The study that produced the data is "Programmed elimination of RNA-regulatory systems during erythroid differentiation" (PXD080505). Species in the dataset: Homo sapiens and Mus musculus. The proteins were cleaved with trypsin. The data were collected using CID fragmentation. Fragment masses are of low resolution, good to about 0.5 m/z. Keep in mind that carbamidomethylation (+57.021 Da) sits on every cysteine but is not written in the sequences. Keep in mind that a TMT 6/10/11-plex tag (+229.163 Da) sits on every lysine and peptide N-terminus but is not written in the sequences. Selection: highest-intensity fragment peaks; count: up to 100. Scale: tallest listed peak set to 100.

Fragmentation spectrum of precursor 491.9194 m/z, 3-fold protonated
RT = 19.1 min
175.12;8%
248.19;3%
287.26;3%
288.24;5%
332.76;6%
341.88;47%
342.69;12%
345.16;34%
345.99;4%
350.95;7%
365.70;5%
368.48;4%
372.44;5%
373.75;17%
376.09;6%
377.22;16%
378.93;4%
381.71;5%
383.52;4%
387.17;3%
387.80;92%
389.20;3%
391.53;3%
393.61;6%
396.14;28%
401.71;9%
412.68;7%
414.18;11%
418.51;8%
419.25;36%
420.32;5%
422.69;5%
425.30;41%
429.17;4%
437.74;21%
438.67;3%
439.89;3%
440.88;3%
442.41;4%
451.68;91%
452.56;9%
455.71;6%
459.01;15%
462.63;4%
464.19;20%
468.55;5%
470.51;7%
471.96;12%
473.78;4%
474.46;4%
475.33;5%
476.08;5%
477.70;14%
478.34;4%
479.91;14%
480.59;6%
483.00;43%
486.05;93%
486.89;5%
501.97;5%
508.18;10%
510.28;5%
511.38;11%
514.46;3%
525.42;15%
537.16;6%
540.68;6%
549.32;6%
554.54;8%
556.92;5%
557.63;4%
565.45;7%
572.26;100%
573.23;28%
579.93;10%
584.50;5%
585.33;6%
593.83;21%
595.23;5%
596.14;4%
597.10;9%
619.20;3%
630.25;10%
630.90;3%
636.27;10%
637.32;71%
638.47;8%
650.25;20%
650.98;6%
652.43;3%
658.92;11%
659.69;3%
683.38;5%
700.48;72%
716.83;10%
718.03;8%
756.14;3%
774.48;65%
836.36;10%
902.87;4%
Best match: DYEHQFHLR (0.99)
Mods: only the fixed ones; Theoretical neutral mass: 1472.7364 Da; Bonds covered: 8 of 8; Precursor neutral mass: 1472.736 Da; Order not fixed by the main ion series: none
Peak identities: 572.26 [y4] | 486.05 [p-18^3] | 387.80 [b4^2] | 451.68 [b5^2] | 700.48 [y5] | 637.32 [b3] | 774.48 [b4] | 425.30 [y3] | 419.25 [y6^2] | 345.16 [b1] | 573.23 [y4 M+1] | 593.83 [b7^2] | 650.25 [b8^2] | 525.42 [b6^2] | 508.18 [b2] | 175.12 [y1] | 638.47 [b3 M+1] | 288.24 [y2]